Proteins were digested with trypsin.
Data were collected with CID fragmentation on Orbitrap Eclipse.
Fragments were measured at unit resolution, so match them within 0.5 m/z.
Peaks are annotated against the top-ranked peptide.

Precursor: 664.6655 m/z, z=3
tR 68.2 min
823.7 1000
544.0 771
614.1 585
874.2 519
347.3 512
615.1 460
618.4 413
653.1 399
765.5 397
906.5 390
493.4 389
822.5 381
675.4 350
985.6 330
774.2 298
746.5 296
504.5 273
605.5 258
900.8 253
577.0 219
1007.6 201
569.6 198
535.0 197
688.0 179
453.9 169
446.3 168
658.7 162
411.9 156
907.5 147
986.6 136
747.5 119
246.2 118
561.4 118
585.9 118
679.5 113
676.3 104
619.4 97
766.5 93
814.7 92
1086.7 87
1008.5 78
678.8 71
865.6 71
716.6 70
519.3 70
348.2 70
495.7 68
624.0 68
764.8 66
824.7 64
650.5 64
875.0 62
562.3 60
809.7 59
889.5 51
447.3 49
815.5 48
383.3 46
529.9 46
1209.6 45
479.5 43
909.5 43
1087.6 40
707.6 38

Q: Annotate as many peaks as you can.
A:
ion	m/z
y2	246.2
y3	347.3
b5(2+)	411.9
y4	446.3
y4 isotope	447.3
y8(2+)	453.9
b6(2+)	493.4
y9(2+)	504.5
b2	519.3
b7-H2O(2+)	535.0
b7(2+)	544.0
y5	561.4
y10-H2O(2+)	577.0
y10(2+)	585.9
y11-H2O(2+)	605.5
y11(2+)	614.1
b3	618.4
b3 isotope	619.4
b8(2+)	624.0
b9-H2O(2+)	650.5
parent-H2O(3+)	658.7
y6	675.4
y6 isotope	676.3
y12(2+)	688.0
b10-H2O(2+)	707.6
b10(2+)	716.6
y7	746.5
y7 isotope	747.5
b4	765.5
b4 isotope	766.5
b11(2+)	774.2
b12-H2O(2+)	814.7
b5	822.5
b12(2+)	823.7
b13(2+)	874.2
y8-NH3	889.5
y8	906.5
y8 isotope	907.5
b14(2+)	909.5
b6	985.6
b6 isotope	986.6
y9	1007.6
y9 isotope	1008.5
b7	1086.7
b7 isotope	1087.6
y11-H2O	1209.6

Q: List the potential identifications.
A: [+304.2071]-DVVFGYTC[+57.0215]ANDVTAR 0.99

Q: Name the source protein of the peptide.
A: FAA hydrolase family protein (DEJ46_11395, A0A5P2ANN8), residues 136 to 150.